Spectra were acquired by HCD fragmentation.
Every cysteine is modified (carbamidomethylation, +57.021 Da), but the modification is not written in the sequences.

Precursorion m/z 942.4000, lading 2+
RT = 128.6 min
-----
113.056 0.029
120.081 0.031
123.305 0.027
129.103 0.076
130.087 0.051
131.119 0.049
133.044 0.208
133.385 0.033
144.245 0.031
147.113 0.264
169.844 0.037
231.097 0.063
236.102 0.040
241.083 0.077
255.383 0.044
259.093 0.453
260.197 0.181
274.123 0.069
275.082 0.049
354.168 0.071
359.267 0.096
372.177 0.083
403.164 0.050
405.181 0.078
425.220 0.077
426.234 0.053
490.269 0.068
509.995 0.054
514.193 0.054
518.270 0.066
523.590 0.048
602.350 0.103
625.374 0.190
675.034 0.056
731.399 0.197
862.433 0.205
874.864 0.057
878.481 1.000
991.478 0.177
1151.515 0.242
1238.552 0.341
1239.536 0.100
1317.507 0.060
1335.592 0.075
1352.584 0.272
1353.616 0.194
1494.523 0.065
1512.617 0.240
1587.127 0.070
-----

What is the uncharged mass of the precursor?
That works out to 1882.785 Da: (m/z − 1.00728) × 2.

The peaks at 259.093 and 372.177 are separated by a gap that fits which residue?
Difference 113.084, in line with leucine or isoleucine (L/I) (residue mass 113.084).

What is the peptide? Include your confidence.
EELCNSCEMENEVLK
Probability correct: 99%

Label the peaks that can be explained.
y1-H2O	129.103
y1-NH3	130.087
imm C(cam)	133.044
y1	147.113
a2	231.097
b2-H2O	241.083
b2	259.093
y2	260.197
int(LC)	274.123
int(CN)	275.082
b3-H2O	354.168
y3	359.267
b3	372.177
int(ELC)	403.164
b4-H2O	514.193
y5	602.350
y6	731.399
y7	862.433
y8	991.478
y9	1151.515
y10	1238.552
y11	1352.584
y12	1512.617

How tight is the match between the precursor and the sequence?
Computed m/z 942.3946, giving +5.7 ppm error.

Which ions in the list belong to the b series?
b2 and b3.

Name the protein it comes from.
Fatty acid CoA ligase Acsl3 (ACSL3, O95573), residues 646 to 660.

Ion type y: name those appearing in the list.
y1, y2, y3, y5, y6, y7, y8, y9, y10, y11 and y12.